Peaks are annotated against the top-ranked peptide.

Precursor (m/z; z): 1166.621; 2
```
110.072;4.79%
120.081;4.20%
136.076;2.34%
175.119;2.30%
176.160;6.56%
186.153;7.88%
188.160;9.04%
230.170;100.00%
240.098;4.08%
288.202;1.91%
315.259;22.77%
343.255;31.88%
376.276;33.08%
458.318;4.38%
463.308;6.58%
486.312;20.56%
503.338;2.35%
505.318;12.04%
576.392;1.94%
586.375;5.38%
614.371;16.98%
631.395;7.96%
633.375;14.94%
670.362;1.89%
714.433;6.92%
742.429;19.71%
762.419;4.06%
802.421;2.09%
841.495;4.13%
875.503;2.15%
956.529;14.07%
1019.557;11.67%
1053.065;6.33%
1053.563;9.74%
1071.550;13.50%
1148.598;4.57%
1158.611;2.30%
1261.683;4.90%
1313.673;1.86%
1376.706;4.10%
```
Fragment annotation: {"230.170": "cleaved tag", "315.259": "a1", "343.255": "b1", "376.276": "y1", "458.318": "a2", "486.312": "b2", "505.318": "y2", "586.375": "a3", "614.371": "b3", "633.375": "y3", "714.433": "a4", "742.429": "b4", "762.419": "y4", "841.495": "b5", "875.503": "y5", "956.529": "b6", "1019.557": "y7", "1071.550": "b7", "1148.598": "y8", "1261.683": "y9", "1313.673": "b9", "1376.706": "y10"}
Possible peptides:
* (tmt)-LE(me)QQVDDLEGSLEQEK(tmt) (90%)
Elemental formula: C94[13C]8H168N22[15N]2O37
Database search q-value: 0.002
Precursor neutral mass: 2331.227 Da

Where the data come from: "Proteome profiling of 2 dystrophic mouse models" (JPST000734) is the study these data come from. The sample comes from Mus musculus. Conditions of this sample: strain: C57BL/6 background; material: tibialis anterior muscle; health: mixed: healthy and Duchenne muscular dystrophy models; multiplexed genotypes: wild type, mdx, mdx52 (3 mice each); fraction: IEF fraction 10. Digest: trypsin. Fragmentation was carried out by HCD, with Q Exactive as the instrument.